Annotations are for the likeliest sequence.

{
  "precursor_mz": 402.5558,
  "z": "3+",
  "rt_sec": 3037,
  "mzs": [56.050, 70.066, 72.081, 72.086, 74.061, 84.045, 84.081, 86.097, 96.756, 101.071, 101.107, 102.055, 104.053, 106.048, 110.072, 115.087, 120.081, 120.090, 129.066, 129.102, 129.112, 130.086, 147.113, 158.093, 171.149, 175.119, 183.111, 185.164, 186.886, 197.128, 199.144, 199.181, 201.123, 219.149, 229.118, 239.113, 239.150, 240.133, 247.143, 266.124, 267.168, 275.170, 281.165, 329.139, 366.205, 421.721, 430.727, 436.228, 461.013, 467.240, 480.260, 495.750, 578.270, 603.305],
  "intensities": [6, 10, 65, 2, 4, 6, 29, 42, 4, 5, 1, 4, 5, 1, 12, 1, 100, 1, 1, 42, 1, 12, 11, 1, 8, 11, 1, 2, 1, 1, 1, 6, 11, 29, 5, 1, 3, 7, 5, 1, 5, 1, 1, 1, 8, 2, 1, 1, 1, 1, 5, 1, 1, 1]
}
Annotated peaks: 147.113 y1 +K, 74.061 y1(2+), 275.170 y2 +Q, 603.305 y5 +AEQ, 366.205 y6(2+) +K, 430.727 y7(2+) +E, 480.260 y8(2+) +V, 247.143 b2 +FV, 129.102 y1-18, 130.086 y1-17, 421.721 y7-18(2+), 219.149 a2, 171.149 internal VV-28, 199.144 internal VV, 201.123 internal VE-28, 229.118 internal VE, 72.081 immonium V, 84.045 immonium E-18, 84.081 immonium K-17, 101.071 immonium Q, 101.107 immonium K, 102.055 immonium E, 120.081 immonium F
Best candidate: FVVEKAEQQK
Probability: 99%
Alternative assignments: nothing close
Chemical formula: C54H88N14O17; Calculated mass: 1204.6452 Da; Matched intensity: 73%; Bond coverage: 6 of 9; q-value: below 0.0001; Source protein: Prohibitin (TRIADDRAFT_64271, B3S840); Order not shown by the fragments: F1-V2, A6-Q8

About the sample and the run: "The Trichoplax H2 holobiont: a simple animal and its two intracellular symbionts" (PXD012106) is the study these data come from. The sample material stems from Trichoplax sp. H2. Experimental condition: material: whole animals. Cleavage enzyme: trypsin. Instrument used: Q Exactive. Fragmentation used: HCD.